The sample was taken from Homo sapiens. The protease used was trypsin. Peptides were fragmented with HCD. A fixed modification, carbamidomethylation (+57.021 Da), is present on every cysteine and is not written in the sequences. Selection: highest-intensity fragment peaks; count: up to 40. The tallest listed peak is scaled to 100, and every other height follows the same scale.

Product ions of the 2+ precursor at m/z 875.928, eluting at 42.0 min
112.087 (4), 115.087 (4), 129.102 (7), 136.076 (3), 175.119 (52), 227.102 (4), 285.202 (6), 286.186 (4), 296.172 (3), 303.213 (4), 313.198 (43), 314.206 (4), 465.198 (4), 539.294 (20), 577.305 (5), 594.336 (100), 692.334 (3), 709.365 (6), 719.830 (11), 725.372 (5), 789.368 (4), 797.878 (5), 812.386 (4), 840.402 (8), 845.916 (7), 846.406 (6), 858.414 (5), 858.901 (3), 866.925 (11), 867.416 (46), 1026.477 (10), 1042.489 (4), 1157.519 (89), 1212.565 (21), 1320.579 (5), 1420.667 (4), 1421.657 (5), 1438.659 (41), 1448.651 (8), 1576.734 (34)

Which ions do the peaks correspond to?
imm. R-17	112.087
a2	129.102
imm. Y	136.076
y1	175.119
int. PE	227.102
a3	285.202
y2-17	286.186
b3-17	296.172
y2	303.213
b3	313.198
b5	539.294
y4-17	577.305
y4	594.336
y5-17	692.334
y5	709.365
y10^2	719.830
b6	725.372
y11-17^2	789.368
y11^2	797.878
y6	840.402
precursor-18^2	866.925
precursor-17^2	867.416
y7	1026.477
b8	1042.489
b9	1157.519
y8	1212.565
b10	1320.579
y10	1438.659
b11	1448.651
b12	1576.734

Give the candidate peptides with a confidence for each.
VGRPEWWMDYQKR
Match confidence: 99%